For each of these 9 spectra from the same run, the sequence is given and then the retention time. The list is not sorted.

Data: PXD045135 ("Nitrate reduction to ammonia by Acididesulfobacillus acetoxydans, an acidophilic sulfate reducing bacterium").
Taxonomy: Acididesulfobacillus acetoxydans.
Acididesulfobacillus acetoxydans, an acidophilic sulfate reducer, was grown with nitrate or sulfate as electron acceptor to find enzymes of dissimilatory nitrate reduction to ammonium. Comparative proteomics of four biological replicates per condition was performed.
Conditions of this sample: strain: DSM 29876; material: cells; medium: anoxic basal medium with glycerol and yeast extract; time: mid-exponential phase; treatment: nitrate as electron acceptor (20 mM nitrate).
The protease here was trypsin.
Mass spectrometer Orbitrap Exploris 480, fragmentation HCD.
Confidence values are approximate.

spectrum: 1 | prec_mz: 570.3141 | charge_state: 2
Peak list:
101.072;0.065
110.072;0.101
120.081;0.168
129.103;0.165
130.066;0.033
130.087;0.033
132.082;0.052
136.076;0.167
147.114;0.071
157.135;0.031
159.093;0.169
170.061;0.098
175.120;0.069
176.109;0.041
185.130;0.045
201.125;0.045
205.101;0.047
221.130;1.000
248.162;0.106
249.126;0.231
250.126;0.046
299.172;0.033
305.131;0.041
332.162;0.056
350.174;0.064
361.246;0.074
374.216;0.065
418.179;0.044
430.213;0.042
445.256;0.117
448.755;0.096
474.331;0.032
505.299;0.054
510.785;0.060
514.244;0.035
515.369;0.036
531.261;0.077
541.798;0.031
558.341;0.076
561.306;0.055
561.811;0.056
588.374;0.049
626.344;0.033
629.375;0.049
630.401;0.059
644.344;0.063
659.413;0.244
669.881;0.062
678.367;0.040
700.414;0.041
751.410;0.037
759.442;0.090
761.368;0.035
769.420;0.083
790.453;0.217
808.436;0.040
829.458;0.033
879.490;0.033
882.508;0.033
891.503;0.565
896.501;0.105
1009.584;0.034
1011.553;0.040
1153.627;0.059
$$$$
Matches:
1) TFTMANLITK: near certain, 99%
Ions assigned: 221.13: a2, 891.50: y8, 659.41: y6, 249.13: b2, 790.45: y7, 120.08: imm(F), 129.10: y1-H2O, 248.16: y2, 361.25: y3, 147.11: y1, 350.17: b3, 510.79: y9-H2O++, 561.81: parent-H2O++ isotope, 332.16: b3-H2O, 561.31: parent-H2O++, 588.37: y5, 418.18: internal TMAN, 430.21: internal MANL, 761.37: b7-H2O, 299.17: internal ANL, 130.09: y1-NH3, 474.33: y4
Likely also present: LIREQELEAALAAAGR, 3+, precursor 570.99. Ions: 175.12: y1, 374.22: y4, 445.26: y5, 558.34: y6, 629.38: y7, 700.41: y8, 769.42: b6, 829.46: y9, 882.51: b7, 1011.55: b8, 1153.63: b10
Recorded at 29.2 min

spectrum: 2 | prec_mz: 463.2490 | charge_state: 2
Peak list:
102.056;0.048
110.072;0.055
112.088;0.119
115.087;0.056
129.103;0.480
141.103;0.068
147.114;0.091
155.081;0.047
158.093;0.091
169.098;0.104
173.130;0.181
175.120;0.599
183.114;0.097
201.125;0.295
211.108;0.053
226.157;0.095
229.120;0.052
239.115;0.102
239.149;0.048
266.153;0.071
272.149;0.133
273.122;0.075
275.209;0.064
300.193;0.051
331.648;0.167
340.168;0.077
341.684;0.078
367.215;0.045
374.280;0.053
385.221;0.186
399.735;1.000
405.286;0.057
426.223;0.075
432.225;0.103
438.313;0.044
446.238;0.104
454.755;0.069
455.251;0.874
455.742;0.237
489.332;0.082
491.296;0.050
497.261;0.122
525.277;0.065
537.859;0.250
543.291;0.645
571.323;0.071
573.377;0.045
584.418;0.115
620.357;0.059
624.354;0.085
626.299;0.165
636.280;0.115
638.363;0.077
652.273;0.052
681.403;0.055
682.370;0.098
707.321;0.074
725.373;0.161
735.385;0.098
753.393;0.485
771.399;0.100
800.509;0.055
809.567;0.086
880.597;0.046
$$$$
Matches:
1) SLVEAHGGR: near certain, 99%
Ions assigned: 175.12: y1, 201.13: b2, 173.13: a2, 626.30: y6, 725.37: y7, 497.26: y5, 112.09: imm(R-NH3), 183.11: b2-H2O, 158.09: y1-NH3, 426.22: y4, 110.07: imm(H), 300.19: b3, 102.06: imm(E)
Recorded at 5.6 min

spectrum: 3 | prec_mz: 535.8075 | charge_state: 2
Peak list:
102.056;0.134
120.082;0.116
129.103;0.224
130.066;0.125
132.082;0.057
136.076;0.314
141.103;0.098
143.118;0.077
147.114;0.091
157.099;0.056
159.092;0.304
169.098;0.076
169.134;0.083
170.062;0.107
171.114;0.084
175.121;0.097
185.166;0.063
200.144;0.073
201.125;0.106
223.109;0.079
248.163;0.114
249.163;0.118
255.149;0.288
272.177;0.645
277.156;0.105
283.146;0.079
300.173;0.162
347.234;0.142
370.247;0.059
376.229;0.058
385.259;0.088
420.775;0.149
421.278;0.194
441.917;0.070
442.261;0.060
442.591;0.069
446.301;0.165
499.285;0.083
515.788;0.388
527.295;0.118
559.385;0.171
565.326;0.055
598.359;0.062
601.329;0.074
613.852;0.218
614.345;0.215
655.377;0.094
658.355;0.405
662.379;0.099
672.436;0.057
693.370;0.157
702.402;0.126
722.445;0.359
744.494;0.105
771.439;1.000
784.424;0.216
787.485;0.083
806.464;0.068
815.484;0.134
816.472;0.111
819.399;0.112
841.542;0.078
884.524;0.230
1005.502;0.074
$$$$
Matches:
1) WLLGSELPR: near certain, 99%
Ions assigned: 771.44: y7, 272.18: y2, 658.36: y6, 159.09: imm(W), 255.15: y2-NH3, 884.52: y8, 300.17: b2, 102.06: imm(E), 527.30: parent-NH3++, 175.12: y1, 385.26: y3, 601.33: y5
Likely also present: GLKAEVGEVYLVVTK, 3+, precursor 535.65. Ions: 147.11: y1, 171.11: b2, 248.16: y2, 347.23: y3, 370.25: b4, 446.30: y4, 559.39: y5, 598.36: b6, 655.38: b7, 722.45: y6, 784.42: b8
Recorded at 30.7 min

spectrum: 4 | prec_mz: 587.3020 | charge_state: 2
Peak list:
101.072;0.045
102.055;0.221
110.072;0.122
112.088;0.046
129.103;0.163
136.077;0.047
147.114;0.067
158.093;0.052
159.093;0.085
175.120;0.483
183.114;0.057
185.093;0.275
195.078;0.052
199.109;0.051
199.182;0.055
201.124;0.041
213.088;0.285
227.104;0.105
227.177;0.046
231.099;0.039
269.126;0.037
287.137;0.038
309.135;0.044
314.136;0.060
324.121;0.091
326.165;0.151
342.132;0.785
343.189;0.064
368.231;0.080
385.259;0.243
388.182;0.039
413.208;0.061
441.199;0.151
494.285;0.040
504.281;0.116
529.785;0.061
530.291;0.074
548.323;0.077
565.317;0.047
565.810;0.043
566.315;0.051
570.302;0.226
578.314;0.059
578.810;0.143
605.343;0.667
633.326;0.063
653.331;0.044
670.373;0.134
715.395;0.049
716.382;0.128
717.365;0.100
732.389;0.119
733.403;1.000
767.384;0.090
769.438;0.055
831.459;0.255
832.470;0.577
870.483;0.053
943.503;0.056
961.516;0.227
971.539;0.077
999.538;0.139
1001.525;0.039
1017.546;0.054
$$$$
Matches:
1) DPEVQGYPIR: near certain, 99%
Ions assigned: 733.40: y6, 342.13: b3, 605.34: y5, 832.47: y7, 175.12: y1, 213.09: b2, 185.09: a2, 385.26: y3, 961.52: y8, 102.06: imm(E), 441.20: b4, 716.38: y6-NH3, 227.10: internal PE, 324.12: b3-H2O, 368.23: y3-NH3, 548.32: y4, 530.29: y9++ isotope, 413.21: a4, 529.79: y9++, 314.14: a3, 943.50: y8-H2O, 195.08: b2-H2O, 158.09: y1-NH3, 199.11: internal PE-CO, 136.08: imm(Y), 112.09: imm(R-NH3), 101.07: imm(Q)
Likely also present: WRVVEVTER, 2+, precursor 587.32. Ions: 343.19: b2, 504.28: y4, 633.33: y5, 670.37: b5, 732.39: y6, 769.44: b6, 831.46: y7, 870.48: b7
Recorded at 17.9 min

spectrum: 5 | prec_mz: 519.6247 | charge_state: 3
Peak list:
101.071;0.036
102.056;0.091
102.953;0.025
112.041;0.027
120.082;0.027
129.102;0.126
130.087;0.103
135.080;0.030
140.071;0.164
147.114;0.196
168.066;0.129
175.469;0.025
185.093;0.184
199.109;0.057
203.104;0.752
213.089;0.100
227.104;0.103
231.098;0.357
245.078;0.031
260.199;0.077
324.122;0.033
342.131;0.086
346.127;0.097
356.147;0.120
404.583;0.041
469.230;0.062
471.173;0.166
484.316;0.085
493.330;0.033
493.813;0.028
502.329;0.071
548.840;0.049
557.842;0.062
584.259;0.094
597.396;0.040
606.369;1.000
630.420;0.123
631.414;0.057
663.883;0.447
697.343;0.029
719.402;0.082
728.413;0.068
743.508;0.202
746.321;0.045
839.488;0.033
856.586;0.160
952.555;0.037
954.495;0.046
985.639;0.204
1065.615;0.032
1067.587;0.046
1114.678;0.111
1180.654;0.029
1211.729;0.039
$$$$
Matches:
1) TEDPEEIIKEILK: near certain, 99%
Ions assigned: 606.37: y10++, 203.10: a2, 663.88: y11++, 231.10: b2, 985.64: y8, 743.51: y6, 147.11: y1, 471.17: internal EDPE, 856.59: y7, 129.10: y1-H2O, 630.42: y5, 356.15: internal PEE, 1114.68: y9, 227.10: internal PE, 130.09: y1-NH3, 213.09: b2-H2O, 346.13: b3, 102.06: imm(E), 342.13: internal EDP, 484.32: y4-H2O, 719.40: y12-H2O++, 260.20: y2, 502.33: y4, 728.41: y12++, 469.23: internal PEEI, 557.84: y9++, 199.11: internal PE-CO, 548.84: y9-H2O++, 404.58: y10+++, 1211.73: y10, 324.12: internal EDP-H2O, 245.08: internal ED
Recorded at 42.1 min

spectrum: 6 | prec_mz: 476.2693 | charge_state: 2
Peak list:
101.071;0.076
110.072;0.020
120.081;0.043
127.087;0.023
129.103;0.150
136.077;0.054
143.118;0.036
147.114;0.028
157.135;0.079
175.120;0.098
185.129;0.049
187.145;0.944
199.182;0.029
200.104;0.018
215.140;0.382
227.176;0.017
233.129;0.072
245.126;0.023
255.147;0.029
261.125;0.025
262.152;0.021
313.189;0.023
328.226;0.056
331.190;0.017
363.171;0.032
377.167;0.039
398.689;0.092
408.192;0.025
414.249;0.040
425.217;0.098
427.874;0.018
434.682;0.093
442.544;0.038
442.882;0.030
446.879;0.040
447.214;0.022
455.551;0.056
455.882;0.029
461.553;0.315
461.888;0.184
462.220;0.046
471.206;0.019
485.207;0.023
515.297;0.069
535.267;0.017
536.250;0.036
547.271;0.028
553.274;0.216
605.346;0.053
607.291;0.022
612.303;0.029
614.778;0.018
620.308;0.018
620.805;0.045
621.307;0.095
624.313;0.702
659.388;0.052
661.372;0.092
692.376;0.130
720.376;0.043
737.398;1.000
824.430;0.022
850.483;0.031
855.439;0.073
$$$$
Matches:
1) TLLAQYSR: near certain, 99%
Ions assigned: 737.40: y6, 187.15: a2, 624.31: y5, 215.14: b2, 553.27: y4, 425.22: y3, 175.12: y1, 157.14: internal LA-CO, 101.07: imm(Q), 328.23: b3, 136.08: imm(Y), 185.13: internal LA, 720.38: y6-NH3, 536.25: y4-NH3, 363.17: internal AQY, 850.48: y7, 199.18: internal LL-CO, 408.19: y3-NH3, 245.13: y2-NH3, 313.19: internal LAQ, 607.29: y5-NH3, 262.15: y2, 200.10: internal AQ, 227.18: internal LL, 535.27: y4-H2O
Recorded at 17.1 min

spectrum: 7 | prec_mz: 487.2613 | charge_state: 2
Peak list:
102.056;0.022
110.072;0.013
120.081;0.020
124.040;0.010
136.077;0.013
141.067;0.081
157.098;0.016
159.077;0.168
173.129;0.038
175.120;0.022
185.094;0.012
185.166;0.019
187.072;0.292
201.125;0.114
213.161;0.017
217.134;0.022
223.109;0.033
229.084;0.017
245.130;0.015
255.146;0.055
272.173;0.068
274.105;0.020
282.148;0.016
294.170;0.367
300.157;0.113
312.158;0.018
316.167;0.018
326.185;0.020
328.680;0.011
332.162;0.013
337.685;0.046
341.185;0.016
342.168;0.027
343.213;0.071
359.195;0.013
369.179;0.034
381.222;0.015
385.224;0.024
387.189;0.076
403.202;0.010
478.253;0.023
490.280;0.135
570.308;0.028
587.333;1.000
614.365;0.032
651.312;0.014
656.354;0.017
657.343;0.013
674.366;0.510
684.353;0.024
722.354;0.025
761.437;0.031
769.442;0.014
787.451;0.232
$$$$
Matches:
1) GELSPFAPR: near certain, 99%
Ions assigned: 587.33: y5, 674.37: y6, 294.17: y5++, 187.07: b2, 787.45: y7, 159.08: a2, 490.28: y4, 201.13: internal LS, 300.16: b3, 387.19: b4, 343.21: y3, 272.17: y2, 255.15: y2-NH3, 337.69: y6++, 173.13: internal LS-CO, 369.18: b4-H2O, 570.31: y5-NH3, 385.22: y7-H2O++, 478.25: parent-H2O++, 175.12: y1, 102.06: imm(E), 217.13: internal PF-CO, 120.08: imm(F), 326.19: y3-NH3, 316.17: internal PFA, 656.35: y6-H2O, 157.10: internal SP-CO, 282.15: b3-H2O, 245.13: internal PF, 769.44: y7-H2O, 657.34: y6-NH3, 359.20: a4, 332.16: internal SPF, 185.09: internal SP, 328.68: y6-H2O++, 403.20: internal SPFA
Recorded at 20.7 min

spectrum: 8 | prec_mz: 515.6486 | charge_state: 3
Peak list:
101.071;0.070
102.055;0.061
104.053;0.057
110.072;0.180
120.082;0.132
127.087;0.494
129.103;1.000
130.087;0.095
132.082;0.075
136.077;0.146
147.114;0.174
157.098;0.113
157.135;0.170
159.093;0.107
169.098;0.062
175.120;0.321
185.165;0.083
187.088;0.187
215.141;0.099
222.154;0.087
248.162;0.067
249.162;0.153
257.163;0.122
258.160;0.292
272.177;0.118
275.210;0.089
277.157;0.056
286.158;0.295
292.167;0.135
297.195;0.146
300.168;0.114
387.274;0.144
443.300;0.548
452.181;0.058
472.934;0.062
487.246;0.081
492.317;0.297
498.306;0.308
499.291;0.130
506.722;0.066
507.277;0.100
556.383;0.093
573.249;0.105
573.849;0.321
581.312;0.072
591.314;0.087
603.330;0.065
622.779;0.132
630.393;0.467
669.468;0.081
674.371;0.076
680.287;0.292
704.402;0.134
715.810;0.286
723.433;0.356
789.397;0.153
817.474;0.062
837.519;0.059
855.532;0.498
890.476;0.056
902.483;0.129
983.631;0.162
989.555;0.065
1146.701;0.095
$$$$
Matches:
1) VWIYKGEILPAKK: near certain, 99%
Ions assigned: 129.10: y1-H2O, 443.30: y4, 855.53: y8, 630.39: y11++, 723.43: y12++, 573.85: y10++, 492.32: y9++, 286.16: b2, 258.16: a2, 147.11: y1, 983.63: y9, 297.20: internal PAK, 136.08: imm(Y), 159.09: imm(W), 130.09: y1-NH3, 1146.70: y10, 556.38: y5, 275.21: y2, 222.15: y4++, 669.47: y6, 989.56: b8, 102.06: imm(E), 837.52: y8-H2O
Recorded at 20.4 min

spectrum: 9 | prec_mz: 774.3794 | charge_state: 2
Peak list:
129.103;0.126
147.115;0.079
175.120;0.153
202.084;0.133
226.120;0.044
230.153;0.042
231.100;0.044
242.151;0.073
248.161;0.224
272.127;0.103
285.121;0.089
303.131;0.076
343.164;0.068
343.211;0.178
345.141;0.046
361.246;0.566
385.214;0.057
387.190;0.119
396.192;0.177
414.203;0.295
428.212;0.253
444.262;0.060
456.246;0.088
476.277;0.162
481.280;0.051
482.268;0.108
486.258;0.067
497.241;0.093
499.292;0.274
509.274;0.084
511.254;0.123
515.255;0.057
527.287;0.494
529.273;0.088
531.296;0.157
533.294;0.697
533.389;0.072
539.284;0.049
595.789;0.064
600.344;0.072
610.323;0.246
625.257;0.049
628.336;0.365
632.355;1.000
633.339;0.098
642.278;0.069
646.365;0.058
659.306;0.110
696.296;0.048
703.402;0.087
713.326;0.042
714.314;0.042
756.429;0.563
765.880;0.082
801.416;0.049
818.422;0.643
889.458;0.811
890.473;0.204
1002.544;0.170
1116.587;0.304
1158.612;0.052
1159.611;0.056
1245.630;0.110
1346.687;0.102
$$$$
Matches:
1) SNTENLAWTSTPAR: near certain, 99%
Ions assigned: 889.46: y8, 818.42: y7, 1116.59: y10, 343.21: y3, 1002.54: y9, 531.30: y5, 175.12: y1, 202.08: b2, 387.19: internal TSTP, 1245.63: y11, 659.31: b6, 1346.69: y12, 285.12: b3-H2O, 303.13: b3, 642.28: b6-NH3, 444.26: y4, 345.14: internal NTE
Recorded at 19.6 min